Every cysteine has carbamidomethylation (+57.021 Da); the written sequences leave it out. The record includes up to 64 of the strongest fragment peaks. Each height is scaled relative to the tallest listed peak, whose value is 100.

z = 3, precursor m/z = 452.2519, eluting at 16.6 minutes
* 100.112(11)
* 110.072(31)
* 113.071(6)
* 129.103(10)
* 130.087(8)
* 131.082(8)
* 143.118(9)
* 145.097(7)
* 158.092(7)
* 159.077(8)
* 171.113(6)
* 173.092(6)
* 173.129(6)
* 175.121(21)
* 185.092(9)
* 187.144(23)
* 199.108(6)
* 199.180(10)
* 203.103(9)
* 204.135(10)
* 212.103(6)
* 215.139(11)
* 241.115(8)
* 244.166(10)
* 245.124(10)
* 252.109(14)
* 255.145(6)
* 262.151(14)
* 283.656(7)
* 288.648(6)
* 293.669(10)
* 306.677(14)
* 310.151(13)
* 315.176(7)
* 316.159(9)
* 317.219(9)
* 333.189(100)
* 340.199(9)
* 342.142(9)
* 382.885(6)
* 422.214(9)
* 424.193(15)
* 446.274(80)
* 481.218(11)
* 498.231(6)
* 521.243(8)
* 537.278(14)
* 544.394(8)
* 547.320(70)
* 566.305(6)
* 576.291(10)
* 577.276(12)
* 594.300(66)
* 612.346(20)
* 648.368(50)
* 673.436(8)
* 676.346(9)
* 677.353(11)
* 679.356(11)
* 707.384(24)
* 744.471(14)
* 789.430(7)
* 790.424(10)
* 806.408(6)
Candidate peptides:
1) TAHNLGITTIASR, probability 0.99
Mods: none | Monoisotopic mass: 1353.7365 Da | Matched intensity: 71% | Backbone bonds with an ion: 11 of 12 | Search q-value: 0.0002 | Source protein: EAL domain-containing protein (VC_A1083, Q9KKM0) | Species: Vibrio cholerae | Neutral mass: 1353.734 Da | Residues the ladder does not order: T1-A2
Fragment matches:
m/z 110.072: imm(H)
m/z 131.082: AS-CO internal
m/z 143.118: LG-CO internal
m/z 145.097: a2
m/z 158.092: y1-NH3
m/z 159.077: AS internal
m/z 171.113: LG internal
m/z 173.092: b2
m/z 175.121: y1
m/z 185.092: TT-H2O internal
m/z 187.144: IT-CO internal
m/z 203.103: TT internal
m/z 215.139: IT internal
m/z 245.124: y2-NH3
m/z 252.109: HN internal
m/z 262.151: y2
m/z 288.648: b6-H2O(2+)
m/z 310.151: b3
m/z 315.176: y3-H2O
m/z 316.159: y3-NH3
m/z 333.189: y3
m/z 422.214: HNLG internal
m/z 424.193: b4
m/z 446.274: y4
m/z 537.278: b5
m/z 547.320: y5
m/z 566.305: a6
m/z 576.291: b6-H2O
m/z 577.276: b6-NH3
m/z 594.300: b6
m/z 648.368: y6
m/z 707.384: b7
m/z 790.424: b8-H2O

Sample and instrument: Organism of origin: Vibrio cholerae O1 biovar El Tor str. N16961. Cells lysed by French Press, membranes pelleted by ultracentrifugation, SDS-PAGE gel cut into 10 bands, in-gel trypsin digestion, nanoLC-MS/MS on Orbitrap Fusion Lumos, data-dependent acquisition. The sample: strain: N16961; material: membrane fraction; fraction: gel band 10. The digestion used trypsin. Acquired on Orbitrap Fusion Lumos.